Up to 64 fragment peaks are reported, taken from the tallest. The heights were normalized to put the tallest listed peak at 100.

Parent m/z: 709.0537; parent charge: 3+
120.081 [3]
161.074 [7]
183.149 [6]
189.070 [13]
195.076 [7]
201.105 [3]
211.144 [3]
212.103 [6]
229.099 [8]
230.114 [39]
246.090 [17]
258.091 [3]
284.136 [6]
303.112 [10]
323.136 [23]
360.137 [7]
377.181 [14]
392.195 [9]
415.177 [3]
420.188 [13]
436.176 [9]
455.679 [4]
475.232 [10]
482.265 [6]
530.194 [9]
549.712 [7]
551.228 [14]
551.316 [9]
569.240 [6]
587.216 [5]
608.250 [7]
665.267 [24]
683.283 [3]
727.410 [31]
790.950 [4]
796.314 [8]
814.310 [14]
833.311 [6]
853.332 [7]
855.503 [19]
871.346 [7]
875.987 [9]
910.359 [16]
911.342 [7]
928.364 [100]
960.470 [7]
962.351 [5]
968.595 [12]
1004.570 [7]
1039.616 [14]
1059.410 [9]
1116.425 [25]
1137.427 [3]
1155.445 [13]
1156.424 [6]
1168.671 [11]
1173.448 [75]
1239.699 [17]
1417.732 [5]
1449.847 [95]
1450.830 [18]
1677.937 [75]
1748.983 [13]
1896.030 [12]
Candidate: TQFAPMPIAEAIKPLENVR
Assignment confidence: 0.99
Modifications: none | Formula: C96H157N25O27S | Calculated mass: 2124.1401 Da | Bond coverage: 11 of 18 | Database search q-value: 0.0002 | Protein: 5'-3' exoribonuclease (LOC113504793, A0A7E5WQL7) | Organism: Trichoplusia ni | Stretches of unproven order: T1-Q2, P7-I8, P14-R19
Peaks accounted for: 120.081 [immonium F]; 212.103 [b2-H2O]; 230.114 [b2]; 377.181 [b3]; 482.265 [internal PIAEA]; 727.410 [y6]; 790.950 [y14++]; 855.503 [y7]; 968.595 [y8]; 1039.616 [y9]; 1168.671 [y10]; 1239.699 [y11]; 1449.847 [y13]; 1677.937 [y15]; 1748.983 [y16]; 1896.030 [y17]

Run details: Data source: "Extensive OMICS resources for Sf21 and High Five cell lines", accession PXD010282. Species in the dataset: Spodoptera frugiperda and Trichoplusia ni. Protein cleavage by trypsin. Fragments with a clear isotope pattern were recalculated as singly charged ions.